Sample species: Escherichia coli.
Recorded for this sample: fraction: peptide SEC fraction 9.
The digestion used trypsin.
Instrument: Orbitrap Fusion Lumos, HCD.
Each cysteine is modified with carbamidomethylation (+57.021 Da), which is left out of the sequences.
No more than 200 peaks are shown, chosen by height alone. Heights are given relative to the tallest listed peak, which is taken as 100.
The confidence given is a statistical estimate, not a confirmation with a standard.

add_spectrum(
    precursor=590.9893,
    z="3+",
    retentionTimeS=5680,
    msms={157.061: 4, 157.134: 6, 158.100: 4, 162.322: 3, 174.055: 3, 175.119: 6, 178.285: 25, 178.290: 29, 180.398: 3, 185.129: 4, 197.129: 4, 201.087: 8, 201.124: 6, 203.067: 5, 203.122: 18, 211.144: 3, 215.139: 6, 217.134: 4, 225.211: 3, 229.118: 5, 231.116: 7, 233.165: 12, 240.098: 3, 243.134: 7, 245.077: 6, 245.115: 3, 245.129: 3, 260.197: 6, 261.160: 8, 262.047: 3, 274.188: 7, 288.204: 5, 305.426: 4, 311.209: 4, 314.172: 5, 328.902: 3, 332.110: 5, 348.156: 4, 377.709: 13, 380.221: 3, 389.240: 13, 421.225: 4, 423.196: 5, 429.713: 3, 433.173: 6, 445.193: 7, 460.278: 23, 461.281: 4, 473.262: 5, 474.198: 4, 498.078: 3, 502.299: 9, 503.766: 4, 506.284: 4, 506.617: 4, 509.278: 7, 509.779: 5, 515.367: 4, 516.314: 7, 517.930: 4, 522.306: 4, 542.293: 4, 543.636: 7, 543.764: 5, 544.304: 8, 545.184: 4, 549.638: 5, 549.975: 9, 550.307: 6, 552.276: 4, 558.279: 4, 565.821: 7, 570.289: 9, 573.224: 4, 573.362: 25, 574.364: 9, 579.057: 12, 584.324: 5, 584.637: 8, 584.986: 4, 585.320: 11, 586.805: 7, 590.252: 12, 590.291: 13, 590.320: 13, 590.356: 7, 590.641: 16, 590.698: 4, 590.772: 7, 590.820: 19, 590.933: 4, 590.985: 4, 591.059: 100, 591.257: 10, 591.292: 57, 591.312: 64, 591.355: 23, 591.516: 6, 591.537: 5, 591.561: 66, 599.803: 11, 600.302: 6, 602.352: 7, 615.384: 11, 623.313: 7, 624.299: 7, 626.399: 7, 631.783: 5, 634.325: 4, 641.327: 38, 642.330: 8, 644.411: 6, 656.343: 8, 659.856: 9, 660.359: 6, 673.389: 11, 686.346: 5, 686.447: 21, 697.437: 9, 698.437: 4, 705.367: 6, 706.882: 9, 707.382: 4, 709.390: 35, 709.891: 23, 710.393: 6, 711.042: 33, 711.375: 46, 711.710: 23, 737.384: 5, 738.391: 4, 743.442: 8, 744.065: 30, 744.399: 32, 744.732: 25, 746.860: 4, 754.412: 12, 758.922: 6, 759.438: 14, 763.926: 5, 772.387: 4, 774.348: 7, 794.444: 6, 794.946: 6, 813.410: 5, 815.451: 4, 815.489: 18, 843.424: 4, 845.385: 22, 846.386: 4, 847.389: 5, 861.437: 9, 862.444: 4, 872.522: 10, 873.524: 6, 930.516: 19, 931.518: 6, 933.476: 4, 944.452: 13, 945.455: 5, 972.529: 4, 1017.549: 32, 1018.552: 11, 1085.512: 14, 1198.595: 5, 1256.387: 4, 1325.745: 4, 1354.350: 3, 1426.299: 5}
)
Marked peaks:
260.197  y2
389.240  y3
460.278  y4
573.362  y5
686.447  y6
815.489  y7
930.516  y8
1017.549  y9
509.278  y9++
565.821  y10++
570.289  b5
641.327  b6
754.412  b7
1085.512  b10
1198.595  b11
240.098  b2-NH3
552.276  b5-H2O
623.313  b6-H2O
624.299  b6-NH3
737.384  b7-NH3
542.293  a5
584.986  prec-H2O+++
590.985  prec+++
314.172  int(EAL)
332.110  int(SDE)
445.193  int(LSDE)
461.281  y4 isotope
509.779  y9++ isotope
574.364  y5 isotope
642.330  b6 isotope
738.391  b7-NH3 isotope
931.518  y8 isotope
1018.552  y9 isotope
Top hit: QQEALALSDELIAELK
Confidence in the match: almost certain, 99%
Modified residues: none
Calculated mass: 1769.9411 Da
Share of listed intensity explained: 20%
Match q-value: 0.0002
From protein: FMN-dependent NADH:quinone oxidoreductase (azoR, Q8X9S9)
Protein positions: 70-85
Organism: Escherichia coli
Measured neutral mass: 1769.946 Da